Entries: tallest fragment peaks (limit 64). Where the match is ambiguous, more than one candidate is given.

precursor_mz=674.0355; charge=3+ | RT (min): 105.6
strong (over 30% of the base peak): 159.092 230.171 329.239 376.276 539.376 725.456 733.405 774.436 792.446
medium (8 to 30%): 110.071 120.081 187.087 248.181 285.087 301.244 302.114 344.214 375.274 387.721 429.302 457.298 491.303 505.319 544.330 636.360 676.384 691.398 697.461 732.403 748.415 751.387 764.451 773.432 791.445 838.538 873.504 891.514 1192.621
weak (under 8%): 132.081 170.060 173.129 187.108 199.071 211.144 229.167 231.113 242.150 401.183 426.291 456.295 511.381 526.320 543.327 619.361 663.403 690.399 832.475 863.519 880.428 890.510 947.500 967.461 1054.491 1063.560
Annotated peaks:
m/z 376.276: y1
m/z 505.319: y2
m/z 636.360: y3
m/z 751.387: y4
m/z 880.428: y5
m/z 967.461: y6
m/z 1054.491: y7
m/z 329.239: b1
m/z 426.291: b2
m/z 539.376: b3
m/z 725.456: b4
m/z 838.538: b5
m/z 301.244: a1
m/z 511.381: a3
m/z 697.461: a4
m/z 159.092: W immonium
m/z 230.171: whole tag
Rank 1: [TMT6plex]-VPLWLQSSEDMEK[TMT6plex] (confidence 0.99)
Modifications: a TMT 6/10/11-plex tag on the N-terminus and a TMT 6/10/11-plex tag on K13
Elemental formula: C85[13C]8H148N18[15N]2O27S
Monoisotopic mass: 2019.0753 Da
Error: +4.7 ppm
Share of listed intensity explained: 44%
Cleavages seen: 12 of 12
Source protein: Oxysterol-binding protein-related protein 3 (OSBPL3, Q9H4L5)
Protein positions: 209-221
Measured neutral mass: 2019.085 Da
Stretches of unproven order: none

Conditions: Species: Homo sapiens. FASP trypsin digestion, 6-plex TMT labelling, HPLC peptide fractionation, TiO2 phosphopeptide enrichment; nano-LC (EASY-nLC 1000) C18 gradient with formic acid/acetonitrile, Orbitrap Exploris 480, DDA top-15 HCD. Sample details: strain: HUDEP2; material: cells; mixed conditions: wild type and HBB knockout. Protease used: trypsin. Fragmentation was carried out by HCD.